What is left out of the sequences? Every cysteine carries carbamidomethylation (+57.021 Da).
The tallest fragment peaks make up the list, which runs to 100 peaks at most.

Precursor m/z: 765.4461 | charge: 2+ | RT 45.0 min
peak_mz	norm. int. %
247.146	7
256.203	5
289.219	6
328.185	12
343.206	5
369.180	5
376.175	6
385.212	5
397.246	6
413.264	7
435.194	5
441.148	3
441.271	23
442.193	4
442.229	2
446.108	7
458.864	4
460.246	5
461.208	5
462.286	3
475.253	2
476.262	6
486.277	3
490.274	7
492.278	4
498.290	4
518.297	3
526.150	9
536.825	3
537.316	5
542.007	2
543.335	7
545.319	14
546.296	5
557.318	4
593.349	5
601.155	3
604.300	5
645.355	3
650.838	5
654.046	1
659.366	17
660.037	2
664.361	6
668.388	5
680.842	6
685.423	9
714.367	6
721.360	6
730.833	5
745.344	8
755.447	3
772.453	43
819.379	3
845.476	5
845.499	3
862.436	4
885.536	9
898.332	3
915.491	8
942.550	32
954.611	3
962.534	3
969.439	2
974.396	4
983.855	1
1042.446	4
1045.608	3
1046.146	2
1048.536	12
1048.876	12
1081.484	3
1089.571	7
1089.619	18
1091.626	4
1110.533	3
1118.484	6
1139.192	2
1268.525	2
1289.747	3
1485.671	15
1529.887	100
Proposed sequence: VLDLFGLSWRPVK [99%]
Modified residues: none | Chemical formula: C74H116N18O17 | Intensity explained: 48% | Cleavages seen: 7 of 12 | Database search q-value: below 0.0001 | Protein match: Flavin prenyltransferase UbiX (ubiX, A0A0H3CD02) | Location: 178-190 | Protein's organism: Caulobacter vibrioides
Assignments: 328.185: b3, 441.271: b4, 545.319: y9(2+), 593.349: y10-17(2+), 645.355: b6, 659.366: y11(2+), 668.388: y5-17, 685.423: y5, 772.453: y6, 845.476: b8, 885.536: y7, 942.550: y8, 1089.619: y9, 1529.887: parent

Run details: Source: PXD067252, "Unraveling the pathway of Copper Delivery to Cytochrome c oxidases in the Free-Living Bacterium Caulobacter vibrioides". The sample material stems from Caulobacter vibrioides NA1000. Experimental condition: strain: NA1000; material: whole cells. The peptides come from proteins digested with trypsin. Note that the instrument was timsTOF Pro.